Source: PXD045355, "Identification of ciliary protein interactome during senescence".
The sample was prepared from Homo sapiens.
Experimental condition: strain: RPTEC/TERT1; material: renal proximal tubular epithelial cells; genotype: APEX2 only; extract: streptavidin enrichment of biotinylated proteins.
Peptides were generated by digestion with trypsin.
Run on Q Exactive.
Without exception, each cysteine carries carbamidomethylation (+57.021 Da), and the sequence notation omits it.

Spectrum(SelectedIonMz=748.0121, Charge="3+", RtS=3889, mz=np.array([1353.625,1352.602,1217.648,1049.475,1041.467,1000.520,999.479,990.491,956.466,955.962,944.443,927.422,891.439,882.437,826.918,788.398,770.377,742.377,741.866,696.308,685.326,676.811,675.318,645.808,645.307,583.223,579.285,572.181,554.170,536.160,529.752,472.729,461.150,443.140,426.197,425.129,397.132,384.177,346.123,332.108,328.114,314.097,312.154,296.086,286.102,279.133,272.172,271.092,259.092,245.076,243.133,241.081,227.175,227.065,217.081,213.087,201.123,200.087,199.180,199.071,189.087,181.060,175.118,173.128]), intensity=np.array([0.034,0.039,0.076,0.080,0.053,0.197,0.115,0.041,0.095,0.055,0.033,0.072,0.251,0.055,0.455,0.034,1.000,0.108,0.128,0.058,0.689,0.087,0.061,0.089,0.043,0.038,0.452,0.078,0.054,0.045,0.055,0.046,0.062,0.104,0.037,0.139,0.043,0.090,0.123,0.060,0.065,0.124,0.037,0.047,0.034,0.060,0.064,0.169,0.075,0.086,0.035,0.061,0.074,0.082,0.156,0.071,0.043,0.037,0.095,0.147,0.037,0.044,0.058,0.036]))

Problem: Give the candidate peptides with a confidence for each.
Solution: EDSEELGLPDVNPMCQRPR [99%]

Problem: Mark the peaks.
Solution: {"y1": 175.118, "internal-PD": 213.087, "a2": 217.081, "b2-H2O": 227.065, "internal-EE-H2O": 241.081, "internal-EL": 243.133, "b2": 245.076, "internal-EE": 259.092, "y2": 272.172, "internal-PDV": 312.154, "b3-H2O": 314.097, "internal-SEE-H2O": 328.114, "b3": 332.108, "internal-SEE": 346.123, "internal-PDVN": 426.197, "b4-H2O": 443.140, "b4": 461.150, "y7 2+": 472.729, "y8 2+": 529.752, "b5-H2O": 572.181, "y9 2+": 579.285, "y11-NH3 2+": 676.811, "y11 2+": 685.326, "y12 2+": 741.866, "y13 2+": 770.377, "y14 2+": 826.918, "y15-H2O 2+": 882.437, "y15 2+": 891.439, "y7-NH3": 927.422, "y7": 944.443, "y16 2+": 955.962, "y16 2+ iso1": 956.466, "y17 2+": 999.479, "y8-NH3": 1041.467}